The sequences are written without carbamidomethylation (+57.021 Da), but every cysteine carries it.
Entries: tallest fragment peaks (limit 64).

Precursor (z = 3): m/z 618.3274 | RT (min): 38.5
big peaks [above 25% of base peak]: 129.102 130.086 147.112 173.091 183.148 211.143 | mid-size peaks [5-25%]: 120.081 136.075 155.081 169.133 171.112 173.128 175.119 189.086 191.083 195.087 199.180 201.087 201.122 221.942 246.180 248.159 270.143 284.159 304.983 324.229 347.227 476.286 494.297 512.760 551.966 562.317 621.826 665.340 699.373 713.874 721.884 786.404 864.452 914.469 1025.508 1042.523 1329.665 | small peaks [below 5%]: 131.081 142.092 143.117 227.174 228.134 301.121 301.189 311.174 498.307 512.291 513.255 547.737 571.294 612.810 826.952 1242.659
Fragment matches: int PL-CO at 183.15 | int PL at 211.14 | a2 at 173.09 | y1 at 147.11 | y1-H2O at 129.10 | y1-NH3 at 130.09 | b2 at 201.09 | y7 at 786.40 | y9 at 1042.52 | y12^2 at 665.34 | y13^2 at 721.88 | y6 at 699.37 | y9-NH3 at 1025.51 | int IS-CO at 173.13 | y8 at 914.47 | int LI-CO at 199.18 | a3 at 270.14 | int ST at 189.09 | y5 at 562.32 | y12 at 1329.67 | int IS at 201.12 | int PLI at 324.23 | y2 at 246.18 | y3 at 347.23 | y11^2 at 621.83 | y9-H2O^2 at 512.76 | y15^2 at 826.95 | y11 at 1242.66 | int VQ at 228.13 | y10^2 at 571.29 | y11-H2O^2 at 612.81 | int LI at 227.17 | y9-NH3^2 at 513.26
First choice: AEPLISTVQQSHSQTVK
Reliability: 0.99
Competing matches: nothing close
PTMs: none
Chemical formula: C79H133N23O28
Precursor mass error: -4.7 ppm
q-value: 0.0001
From protein: Coiled-coil domain-containing protein 73 (Ccdc73, Q8CDM4)
Observed mass: 1851.960 Da

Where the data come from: The biological source of the sample is Mus musculus. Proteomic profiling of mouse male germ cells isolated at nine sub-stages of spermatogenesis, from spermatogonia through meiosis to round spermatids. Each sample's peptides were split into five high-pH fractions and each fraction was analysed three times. The protease here was trypsin. Instrument: Q Exactive HF, HCD.